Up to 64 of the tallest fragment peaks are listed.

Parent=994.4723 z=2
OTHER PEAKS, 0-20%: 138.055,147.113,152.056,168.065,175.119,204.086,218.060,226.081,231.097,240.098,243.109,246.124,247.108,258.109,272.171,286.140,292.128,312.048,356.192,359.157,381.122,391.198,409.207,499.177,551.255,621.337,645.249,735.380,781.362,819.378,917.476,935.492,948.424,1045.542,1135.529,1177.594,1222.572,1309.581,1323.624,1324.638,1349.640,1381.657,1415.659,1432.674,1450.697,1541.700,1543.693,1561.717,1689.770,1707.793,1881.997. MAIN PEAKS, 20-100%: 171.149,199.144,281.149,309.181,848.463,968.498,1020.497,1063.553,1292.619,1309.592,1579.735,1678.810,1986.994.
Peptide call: VVVGEHNLSQNDGTEQYV
Estimated confidence: very strong
Modified residues: none
Chemical formula: C84H130N24O32
Precursor mass error: +0.9 ppm
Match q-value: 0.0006
Protein match: Chymotrypsin-like elastase family member 1 (Cela1, Q91X79)
Protein positions: 81-98
Taxon: Mus musculus
Stretches of unproven order: V3-H6, Y17-V18
Fragment annotation: 171.15 [a2], 199.14 [b2], 281.15 [y2], 286.14 [int VGE], 359.16 [int TEQ], 391.20 [y3-H2O], 409.21 [y3], 621.34 [b6], 735.38 [b7], 781.36 [b15-H2O^2], 848.46 [b8], 917.48 [b9-H2O], 935.49 [b9], 1045.54 [b10-H2O], 1063.55 [b10], 1177.59 [b11], 1292.62 [b12], 1349.64 [b13], 1432.67 [b14-H2O], 1450.70 [b14], 1561.72 [b15-H2O], 1579.74 [b15], 1689.77 [b16-H2O], 1707.79 [b16]

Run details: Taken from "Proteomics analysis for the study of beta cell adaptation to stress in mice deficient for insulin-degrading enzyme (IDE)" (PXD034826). The sample is from Mus musculus. The sample: strain: NOD; material: pancreatic islets. The digesting enzyme was trypsin. The experiment used timsTOF as its mass spectrometer. The software merged each recognised isotope cluster into one peak at charge 1.